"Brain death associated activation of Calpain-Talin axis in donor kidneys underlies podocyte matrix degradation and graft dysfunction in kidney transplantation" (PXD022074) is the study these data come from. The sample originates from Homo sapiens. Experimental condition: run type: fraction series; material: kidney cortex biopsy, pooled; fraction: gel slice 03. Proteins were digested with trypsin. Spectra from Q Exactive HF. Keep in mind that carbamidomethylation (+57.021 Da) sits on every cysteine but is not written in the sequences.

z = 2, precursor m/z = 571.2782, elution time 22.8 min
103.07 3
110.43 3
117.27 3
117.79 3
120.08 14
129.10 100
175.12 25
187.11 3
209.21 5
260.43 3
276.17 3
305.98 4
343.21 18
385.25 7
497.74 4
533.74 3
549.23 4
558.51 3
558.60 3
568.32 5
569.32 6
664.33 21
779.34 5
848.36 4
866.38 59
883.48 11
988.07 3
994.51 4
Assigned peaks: 175.12: y1, 779.34: y7, 866.38: y8, 497.74: y9++, 276.17: b2, 664.33: b6, 848.36: y8-H2O, 187.11: internal SV, 120.08: imm. F
Candidate peptides:
  FKSDSVTSDR (0.99)
Mods: none
Chemical formula: C47H76N14O19
Precursor error: +0.6 ppm
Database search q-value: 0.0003
From protein: Cubilin (CUBN, O60494)
Residues whose order the peaks leave open: D4-V6, T7-D9